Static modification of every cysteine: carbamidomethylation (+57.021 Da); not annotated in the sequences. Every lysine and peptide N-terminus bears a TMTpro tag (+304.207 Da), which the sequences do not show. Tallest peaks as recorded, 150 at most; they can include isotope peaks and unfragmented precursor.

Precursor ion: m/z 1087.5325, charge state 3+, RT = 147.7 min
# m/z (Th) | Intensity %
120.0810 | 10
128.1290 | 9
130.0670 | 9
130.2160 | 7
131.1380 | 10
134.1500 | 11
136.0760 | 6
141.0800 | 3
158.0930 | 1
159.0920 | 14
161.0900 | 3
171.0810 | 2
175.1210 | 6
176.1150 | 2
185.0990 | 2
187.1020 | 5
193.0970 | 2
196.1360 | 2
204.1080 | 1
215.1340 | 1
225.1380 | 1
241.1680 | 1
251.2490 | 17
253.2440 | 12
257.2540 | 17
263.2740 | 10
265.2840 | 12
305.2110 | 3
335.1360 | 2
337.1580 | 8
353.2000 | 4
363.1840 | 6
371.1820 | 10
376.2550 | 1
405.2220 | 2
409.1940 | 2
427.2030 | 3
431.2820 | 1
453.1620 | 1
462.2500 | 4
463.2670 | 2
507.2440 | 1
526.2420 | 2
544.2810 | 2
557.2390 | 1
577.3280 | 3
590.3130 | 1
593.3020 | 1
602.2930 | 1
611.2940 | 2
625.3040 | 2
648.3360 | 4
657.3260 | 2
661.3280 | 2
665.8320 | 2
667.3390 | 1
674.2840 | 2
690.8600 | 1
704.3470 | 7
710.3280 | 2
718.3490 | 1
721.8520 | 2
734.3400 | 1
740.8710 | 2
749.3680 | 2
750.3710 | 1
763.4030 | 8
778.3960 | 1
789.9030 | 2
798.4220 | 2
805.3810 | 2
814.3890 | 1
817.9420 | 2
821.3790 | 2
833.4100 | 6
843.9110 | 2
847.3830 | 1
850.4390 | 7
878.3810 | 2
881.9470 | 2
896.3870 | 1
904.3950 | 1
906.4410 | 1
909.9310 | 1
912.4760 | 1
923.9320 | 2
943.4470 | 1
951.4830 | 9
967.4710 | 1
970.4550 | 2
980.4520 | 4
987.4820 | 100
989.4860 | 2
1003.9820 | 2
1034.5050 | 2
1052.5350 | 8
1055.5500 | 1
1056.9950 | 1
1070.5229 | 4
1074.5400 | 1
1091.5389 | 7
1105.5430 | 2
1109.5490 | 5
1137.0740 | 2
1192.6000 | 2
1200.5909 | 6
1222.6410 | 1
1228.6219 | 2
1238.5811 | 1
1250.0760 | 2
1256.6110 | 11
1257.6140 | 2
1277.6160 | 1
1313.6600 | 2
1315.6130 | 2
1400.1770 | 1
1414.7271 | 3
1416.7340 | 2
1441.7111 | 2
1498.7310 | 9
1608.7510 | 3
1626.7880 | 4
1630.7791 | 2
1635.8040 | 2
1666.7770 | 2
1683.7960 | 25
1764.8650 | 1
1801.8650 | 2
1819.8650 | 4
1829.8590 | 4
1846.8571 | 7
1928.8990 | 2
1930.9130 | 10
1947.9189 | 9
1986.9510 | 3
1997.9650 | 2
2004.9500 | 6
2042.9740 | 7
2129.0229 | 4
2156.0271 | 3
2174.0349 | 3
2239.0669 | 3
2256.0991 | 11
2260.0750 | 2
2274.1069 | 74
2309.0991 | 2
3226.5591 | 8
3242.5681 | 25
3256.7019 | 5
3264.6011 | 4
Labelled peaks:
| m/z | ion |
|---|---|
| 175.1210 | y1 |
| 363.1840 | y3 |
| 462.2500 | y4 |
| 590.3130 | y5 |
| 704.3470 | y6 |
| 987.4820 | y8 |
| 1200.5909 | y10 |
| 1414.7271 | y12 |
| 881.9470 | y15^2+ |
| 1819.8650 | y16 |
| 2004.9500 | y18 |
| 376.2550 | b1 |
| 577.3280 | b3 |
| 763.4030 | b4 |
| 850.4390 | b5 |
| 951.4830 | b6 |
| 1052.5350 | b7 |
| 1109.5490 | b8 |
| 1256.6110 | b9 |
| 1313.6600 | b10 |
| 1441.7111 | b11 |
| 1498.7310 | b12 |
| 1626.7880 | b13 |
| 1683.7960 | b14 |
| 1846.8571 | b15 |
| 1947.9189 | b16 |
| 2274.1069 | b19 |
| 158.0930 | y1-NH3 |
| 970.4550 | y8-NH3 |
| 1801.8650 | y16-H2O |
| 1986.9510 | y18-H2O |
| 833.4100 | b5-NH3 |
| 1034.5050 | b7-H2O |
| 1091.5389 | b8-H2O |
| 1608.7510 | b13-H2O |
| 1666.7770 | b14-NH3 |
| 1829.8590 | b15-NH3 |
| 1930.9130 | b16-NH3 |
| 2042.9740 | b17-H2O |
| 2256.0991 | b19-H2O |
| 1228.6219 | a9 |
| 526.2420 | int. PWNQ |
| 120.0810 | imm F |
| 136.0760 | imm Y |
| 159.0920 | imm W |
| 128.1290 | reporter |
| 131.1380 | reporter |
| 134.1500 | reporter |
| 1257.6140 | b9 M+1 |
Leading candidate: ASNWSTTGFGQGQGYTINVPWNQVGMR
Reliability: 0.99
Competing matches: -
PTMs: only the fixed ones | Chemical formula: C138[13C]7H215N39[15N]2O43S | Mass error: -1.1 ppm | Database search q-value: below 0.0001 | Protein: Protein deacetylase HDAC6 (Hdac6, A0A8C2LUI2) | Position in protein: 301-327 | Taxon: Cricetulus griseus | Order not shown by the fragments: S2-N3, N18-V19, P20-W21, G25-M26

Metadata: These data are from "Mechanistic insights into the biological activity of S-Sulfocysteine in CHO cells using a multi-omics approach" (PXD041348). Source organism: Cricetulus griseus. The sample: run type: fraction series; strain: CHO-K1 GS; material: cells; extract: tryptic peptides, high pH reversed-phase fraction; fraction: fraction 4. Proteins were proteolysed with trypsin. What were the spectra measured on? timsTOF Pro.